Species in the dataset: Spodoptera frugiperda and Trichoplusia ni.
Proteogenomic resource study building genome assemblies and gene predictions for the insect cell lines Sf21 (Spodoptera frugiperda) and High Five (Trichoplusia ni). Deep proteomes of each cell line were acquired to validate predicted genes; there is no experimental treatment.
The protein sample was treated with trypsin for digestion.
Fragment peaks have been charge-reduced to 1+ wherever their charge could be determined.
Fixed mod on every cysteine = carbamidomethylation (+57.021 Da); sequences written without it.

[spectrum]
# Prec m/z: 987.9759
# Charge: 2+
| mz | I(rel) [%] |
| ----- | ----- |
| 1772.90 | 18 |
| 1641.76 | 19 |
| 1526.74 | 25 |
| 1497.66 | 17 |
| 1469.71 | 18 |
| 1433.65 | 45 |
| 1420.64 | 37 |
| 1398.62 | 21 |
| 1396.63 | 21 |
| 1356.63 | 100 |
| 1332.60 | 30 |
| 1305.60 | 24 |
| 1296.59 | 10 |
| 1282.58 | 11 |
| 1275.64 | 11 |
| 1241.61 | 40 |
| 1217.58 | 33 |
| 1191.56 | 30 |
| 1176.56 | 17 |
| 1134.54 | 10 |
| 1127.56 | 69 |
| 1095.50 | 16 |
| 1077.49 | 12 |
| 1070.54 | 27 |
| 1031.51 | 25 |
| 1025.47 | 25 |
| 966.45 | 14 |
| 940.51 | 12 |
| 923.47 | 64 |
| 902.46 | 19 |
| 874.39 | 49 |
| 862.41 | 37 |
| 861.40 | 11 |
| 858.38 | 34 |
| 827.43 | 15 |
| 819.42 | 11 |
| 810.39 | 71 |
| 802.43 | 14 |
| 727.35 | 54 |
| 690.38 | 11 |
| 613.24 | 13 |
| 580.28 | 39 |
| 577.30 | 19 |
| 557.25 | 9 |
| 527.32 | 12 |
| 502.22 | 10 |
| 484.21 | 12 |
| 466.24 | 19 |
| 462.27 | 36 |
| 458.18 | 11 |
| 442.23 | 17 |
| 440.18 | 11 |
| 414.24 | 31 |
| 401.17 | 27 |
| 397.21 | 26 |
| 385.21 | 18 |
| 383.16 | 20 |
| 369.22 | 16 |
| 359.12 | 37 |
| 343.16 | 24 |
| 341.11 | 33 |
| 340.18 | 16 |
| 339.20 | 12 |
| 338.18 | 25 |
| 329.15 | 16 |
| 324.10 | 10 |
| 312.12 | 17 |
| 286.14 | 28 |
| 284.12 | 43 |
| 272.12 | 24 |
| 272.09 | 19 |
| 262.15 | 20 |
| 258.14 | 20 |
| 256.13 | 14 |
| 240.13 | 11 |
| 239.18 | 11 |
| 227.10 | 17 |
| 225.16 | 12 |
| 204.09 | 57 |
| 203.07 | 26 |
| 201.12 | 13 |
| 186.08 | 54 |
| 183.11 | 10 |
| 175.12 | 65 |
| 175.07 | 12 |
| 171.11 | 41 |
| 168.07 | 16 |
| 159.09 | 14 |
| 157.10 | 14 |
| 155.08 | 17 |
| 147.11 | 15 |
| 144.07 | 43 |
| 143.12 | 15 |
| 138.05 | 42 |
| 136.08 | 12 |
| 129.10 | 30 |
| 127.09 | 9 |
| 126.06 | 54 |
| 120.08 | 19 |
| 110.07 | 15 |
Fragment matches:
  120.08 immonium F
  136.08 immonium Y
  143.12 a2
  171.11 b2
  175.12 y1
  338.18 y2
  385.21 b4
  414.24 a5
  442.23 b5
  466.24 y3
  580.28 y4
  727.35 y5
  810.39 y6-CH4SO
  874.39 y6
  923.47 y7-CH4SO
  1070.54 y8-CH4SO
  1127.56 y9-CH4SO
  1134.54 y8
  1191.56 y9
  1241.61 y10-CH4SO
  1305.60 y10
  1356.63 y11-CH4SO
  1420.64 y11
  1469.71 y12-CH4SO
  1526.74 y13-CH4SO
  1641.76 y14-CH4SO
Proposed peptide: IGVN(+0.98)GIDNGFIM(+15.99)FNQYR
Match probability: 0.98
Close rivals: nothing close
Modified residues: deamidation on N4 and oxidation on M12
Elemental formula: C88H131N23O27S
Mass error: +3.4 ppm
Backbone bonds with an ion: 13 of 16